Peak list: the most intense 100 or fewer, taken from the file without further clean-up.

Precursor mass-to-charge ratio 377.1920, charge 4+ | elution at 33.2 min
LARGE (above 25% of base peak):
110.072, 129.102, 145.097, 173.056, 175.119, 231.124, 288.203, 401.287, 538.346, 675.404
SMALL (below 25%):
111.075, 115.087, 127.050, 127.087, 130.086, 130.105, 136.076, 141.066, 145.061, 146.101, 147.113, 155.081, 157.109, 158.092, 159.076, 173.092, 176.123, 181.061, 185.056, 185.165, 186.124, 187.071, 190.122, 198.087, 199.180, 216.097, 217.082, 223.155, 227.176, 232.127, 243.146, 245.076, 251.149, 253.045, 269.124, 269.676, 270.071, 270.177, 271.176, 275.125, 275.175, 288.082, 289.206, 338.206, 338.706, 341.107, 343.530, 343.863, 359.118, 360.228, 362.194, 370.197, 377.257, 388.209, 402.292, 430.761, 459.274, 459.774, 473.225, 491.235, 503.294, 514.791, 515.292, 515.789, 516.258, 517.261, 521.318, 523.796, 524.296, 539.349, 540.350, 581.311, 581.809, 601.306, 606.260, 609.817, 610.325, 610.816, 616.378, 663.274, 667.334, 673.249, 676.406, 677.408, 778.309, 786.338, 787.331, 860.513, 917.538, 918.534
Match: TADGDEGGKHHIIR - 99%
Formula: C62H100N22O22 | Precursor mass error: +0.4 ppm | Explained intensity: 72% | Bonds covered: 11 of 13
What each peak is: [(110.072, "immonium H"), (111.075, "immonium H 13C"), (145.061, "internal DG-CO"), (145.097, "a2+"), (146.101, "a2+ 13C"), (155.081, "b2-H2O+"), (157.109, "y1-H2O+"), (158.092, "y1-NH3+"), (159.076, "internal AD-CO"), (173.056, "internal DG"), (173.092, "b2+"), (175.119, "y1+"), (176.123, "y1+ 13C"), (186.124, "internal GK"), (187.071, "internal AD"), (199.180, "internal II-CO"), (217.082, "internal DE-CO"), (223.155, "internal HI-CO"), (227.176, "internal II"), (243.146, "internal GGK"), (245.076, "internal DE"), (251.149, "internal HI"), (269.676, "y4++"), (270.177, "y4++ 13C"), (271.176, "y2-NH3+"), (275.125, "internal HH"), (288.082, "internal DGD"), (288.203, "y2+"), (289.206, "y2+ 13C"), (338.206, "y5++"), (338.706, "y5++ 13C"), (359.118, "internal ADGD"), (388.209, "internal HHI"), (401.287, "y3+"), (402.292, "y3+ 13C"), (430.761, "y7++"), (459.274, "y8++"), (459.774, "y8++ 13C"), (514.791, "y9-H2O++"), (515.292, "y9-H2O++ 13C"), (515.789, "y9-H2O++ 13C2"), (521.318, "y4-NH3+"), (523.796, "y9++"), (524.296, "y9++ 13C"), (538.346, "y4+"), (539.349, "y4+ 13C"), (540.350, "y4+ 13C2"), (581.311, "y10++"), (581.809, "y10++ 13C"), (601.306, "y11-NH3++"), (609.817, "y11++"), (667.334, "y12++"), (675.404, "y5+"), (676.406, "y5+ 13C"), (677.408, "y5+ 13C2"), (860.513, "y7+"), (917.538, "y8+"), (918.534, "y8+ 13C")]

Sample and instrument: Sample species: Glycine max. Sample conditions: material: leaf; setting: growth chamber, vermiculite; time: 28 days after planting. The digestion used trypsin. The measurements were made on Q Exactive HF.